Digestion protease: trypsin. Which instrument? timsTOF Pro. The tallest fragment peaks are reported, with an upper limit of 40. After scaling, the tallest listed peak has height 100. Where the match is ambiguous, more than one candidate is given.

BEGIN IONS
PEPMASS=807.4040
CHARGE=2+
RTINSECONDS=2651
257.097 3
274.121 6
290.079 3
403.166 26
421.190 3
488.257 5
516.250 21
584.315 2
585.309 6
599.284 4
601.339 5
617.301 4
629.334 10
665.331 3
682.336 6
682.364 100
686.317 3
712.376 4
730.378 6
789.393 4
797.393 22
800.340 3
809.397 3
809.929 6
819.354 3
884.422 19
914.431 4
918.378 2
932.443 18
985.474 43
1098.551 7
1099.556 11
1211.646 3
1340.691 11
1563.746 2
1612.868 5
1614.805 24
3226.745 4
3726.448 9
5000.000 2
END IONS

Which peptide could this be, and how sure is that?
IC[Carbamidomethyl]ELLTSDPPGANAR
Estimated confidence: very high

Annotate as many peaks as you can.
| m/z | ion |
|---|---|
| 274.12 | b2 |
| 290.08 | int(C[Carbamidomethyl]E) |
| 403.17 | b3 |
| 488.26 | y5 |
| 516.25 | b4 |
| 585.31 | y6 |
| 601.34 | a5 |
| 629.33 | b5 |
| 665.33 | y7-NH3 |
| 682.36 | y7 |
| 712.38 | b6-H2O |
| 730.38 | b6 |
| 797.39 | y8 |
| 884.42 | y9 |
| 914.43 | b8-H2O |
| 932.44 | b8 |
| 985.47 | y10 |
| 1098.55 | y11 |
| 1211.65 | y12 |
| 1340.69 | y13 |